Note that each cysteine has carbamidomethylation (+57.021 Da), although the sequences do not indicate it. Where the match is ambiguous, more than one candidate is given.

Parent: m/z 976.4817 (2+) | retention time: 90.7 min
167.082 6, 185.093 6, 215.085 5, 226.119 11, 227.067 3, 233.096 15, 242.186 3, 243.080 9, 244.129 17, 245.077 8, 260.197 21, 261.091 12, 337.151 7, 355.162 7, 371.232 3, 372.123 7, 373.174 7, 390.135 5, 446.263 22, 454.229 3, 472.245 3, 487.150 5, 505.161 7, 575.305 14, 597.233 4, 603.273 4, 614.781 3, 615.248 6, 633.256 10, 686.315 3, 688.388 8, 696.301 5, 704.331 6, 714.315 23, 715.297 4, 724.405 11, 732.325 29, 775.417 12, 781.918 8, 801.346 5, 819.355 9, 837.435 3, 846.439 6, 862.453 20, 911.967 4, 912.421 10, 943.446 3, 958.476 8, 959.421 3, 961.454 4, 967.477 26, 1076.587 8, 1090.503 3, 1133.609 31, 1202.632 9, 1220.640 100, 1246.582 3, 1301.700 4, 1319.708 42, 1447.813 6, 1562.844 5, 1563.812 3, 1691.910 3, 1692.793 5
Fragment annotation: 260.197 -> y2 +LK, 446.263 -> y4 +GE, 575.305 -> y5 +E, 688.388 -> y6 +L, 775.417 -> y7 +S, 862.453 -> y8 +S, 1076.587 -> y10 +TL, 1133.609 -> y11 +G, 1220.640 -> y12 +S, 1319.708 -> y13 +V, 1447.813 -> y14 +K, 724.405 -> y14^2, 1562.844 -> y15 +D, 781.918 -> y15^2, 846.439 -> y16^2 +E, 911.967 -> y17^2 +M, 261.091 -> b2 +EM, 390.135 -> b3 +E, 505.161 -> b4 +D, 633.256 -> b5 +K, 732.325 -> b6 +V, 819.355 -> b7 +S, 1090.503 -> b10 +GTL, 242.186 -> y2-H2O, 371.232 -> y3-H2O, 1202.632 -> y12-H2O, 1301.700 -> y13-H2O, 837.435 -> y16-H2O^2, 243.080 -> b2-H2O, 372.123 -> b3-H2O, 487.150 -> b4-H2O, 615.248 -> b5-H2O, 714.315 -> b6-H2O, 715.297 -> b6-NH3, 801.346 -> b7-H2O, 959.421 -> b9-H2O, 233.096 -> a2, 704.331 -> a6, 967.477 -> p-H2O^2, 227.067 -> internal ED-H2O, 244.129 -> internal DK, 245.077 -> internal ED, 355.162 -> internal EDK-H2O, 373.174 -> internal EDK
Possible identities:
* EMEDKVSGTLSSLEGELK | secure
Modified residues: none | Molecular formula: C81H138N20O33S | Intensity explained: 85% | Precursor neutral mass: 1950.949 Da | Order taken from the database: T9-L10, G15-E16, L17-K18

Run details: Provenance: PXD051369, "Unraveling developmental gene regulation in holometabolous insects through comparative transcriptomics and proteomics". Sample origin: Bombyx mori. Sample conditions: material: whole animal; time: pupa, day 3 post-pupation; stage: pupa. Proteolytic enzyme: trypsin. Tandem mass spectra were obtained on Orbitrap Exploris 480 by means of HCD fragmentation.